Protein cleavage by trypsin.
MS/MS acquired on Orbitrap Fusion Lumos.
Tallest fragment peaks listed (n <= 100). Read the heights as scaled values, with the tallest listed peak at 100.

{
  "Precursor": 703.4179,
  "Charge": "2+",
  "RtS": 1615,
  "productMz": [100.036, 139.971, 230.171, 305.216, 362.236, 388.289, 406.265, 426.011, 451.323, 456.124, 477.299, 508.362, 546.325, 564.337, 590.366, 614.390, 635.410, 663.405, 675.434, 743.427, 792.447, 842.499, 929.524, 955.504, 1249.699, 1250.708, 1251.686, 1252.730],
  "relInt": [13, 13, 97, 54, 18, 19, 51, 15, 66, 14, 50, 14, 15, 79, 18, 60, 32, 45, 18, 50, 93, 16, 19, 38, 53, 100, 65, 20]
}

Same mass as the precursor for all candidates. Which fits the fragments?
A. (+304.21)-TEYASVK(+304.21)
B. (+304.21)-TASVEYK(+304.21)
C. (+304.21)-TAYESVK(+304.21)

Best fit: B

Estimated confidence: 0.99
Peak annotations:
305.216,whole tag
406.265,b(1)
451.323,y(1)
477.299,b(2)
546.325,b(3)-H2O
564.337,b(3)
614.390,y(2)
635.410,a(4)
663.405,b(4)
743.427,y(3)
792.447,b(5)
842.499,y(4)
929.524,y(5)
955.504,b(6)